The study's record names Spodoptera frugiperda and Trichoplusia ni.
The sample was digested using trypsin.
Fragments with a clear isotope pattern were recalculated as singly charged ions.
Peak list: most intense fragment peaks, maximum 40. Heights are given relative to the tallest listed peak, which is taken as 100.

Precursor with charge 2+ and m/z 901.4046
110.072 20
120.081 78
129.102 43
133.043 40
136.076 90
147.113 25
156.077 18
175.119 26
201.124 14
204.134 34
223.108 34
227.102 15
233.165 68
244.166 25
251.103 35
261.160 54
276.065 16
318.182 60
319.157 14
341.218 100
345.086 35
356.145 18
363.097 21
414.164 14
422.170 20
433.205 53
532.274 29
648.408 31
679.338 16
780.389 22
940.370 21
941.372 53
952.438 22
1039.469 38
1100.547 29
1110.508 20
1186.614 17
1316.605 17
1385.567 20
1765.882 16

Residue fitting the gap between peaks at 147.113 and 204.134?
Delta = 57.021; match: glycine (G) (residue mass 57.021).

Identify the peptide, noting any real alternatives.
* LFGVDC[Carbamidomethyl]ASGDTFVNDGK [0.99]

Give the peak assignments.
  120.081 immonium F
  129.102 y1-H2O
  133.043 immonium C(cam)
  147.113 y1
  204.134 y2
  233.165 a2
  261.160 b2
  276.065 int(DC[Carbamidomethyl])
  318.182 b3
  433.205 y4
  532.274 b5
  679.338 y6
  780.389 y7
  952.438 y9
  1039.469 y10
  1110.508 y11
  1385.567 y13

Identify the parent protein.
Elongation factor G, mitochondrial (LOC118273526, A0A9R0ENB6, Spodoptera frugiperda), residues 415 to 431 (other genes whose proteins hold it: 2).

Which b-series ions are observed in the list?
b2, b3 and b5.

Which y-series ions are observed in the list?
y1, y2, y4, y6, y7, y9, y10, y11 and y13.